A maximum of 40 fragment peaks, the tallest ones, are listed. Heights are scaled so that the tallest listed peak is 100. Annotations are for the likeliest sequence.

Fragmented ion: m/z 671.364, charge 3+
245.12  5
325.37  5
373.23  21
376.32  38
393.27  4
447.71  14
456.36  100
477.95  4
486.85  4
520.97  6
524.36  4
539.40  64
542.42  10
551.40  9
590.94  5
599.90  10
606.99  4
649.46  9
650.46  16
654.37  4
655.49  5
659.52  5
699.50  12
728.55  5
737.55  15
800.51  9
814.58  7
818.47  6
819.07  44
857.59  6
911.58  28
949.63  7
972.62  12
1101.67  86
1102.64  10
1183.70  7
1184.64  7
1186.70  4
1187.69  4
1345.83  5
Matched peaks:
ion	m/z
y1+ +K(tmt)	376.32
y2+ +Y	539.40
y4+ +FQ	814.58
y5+ +P	911.58
y6++ +E	520.97
y8++ +GD	606.99
b2+ +(tmt)-LL	456.36
b4+ +NE	699.50
b5+ +T	800.51
b6+ +G	857.59
b7+ +D	972.62
b7++	486.85
b8+ +E	1101.67
b8++	551.40
b9++ +P	599.90
b10+ +F	1345.83
b11++ +Q	737.55
b12++ +Y	819.07
y3-H2O+	649.46
y3-NH3+	650.46
b7-H2O++	477.95
b9-H2O++	590.94
b11-H2O++	728.55
a3+ or b8-H2O++	542.42
b8+ iso1	1102.64
Best candidate: (tmt)-LLNETGDEPFQYK(tmt)
Chance of being right: 99%
Modified residues: a TMT 6/10/11-plex tag on the N-terminus and a TMT 6/10/11-plex tag on K13
Cleavages seen: 10 of 12
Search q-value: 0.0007

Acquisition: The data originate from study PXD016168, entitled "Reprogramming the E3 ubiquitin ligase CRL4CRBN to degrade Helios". Species of origin: Homo sapiens. The digesting enzyme was trypsin. The measurements used Orbitrap Fusion Lumos as the mass spectrometer and CID for fragmentation. Low-resolution MS/MS; allow 0.5 m/z on fragment masses.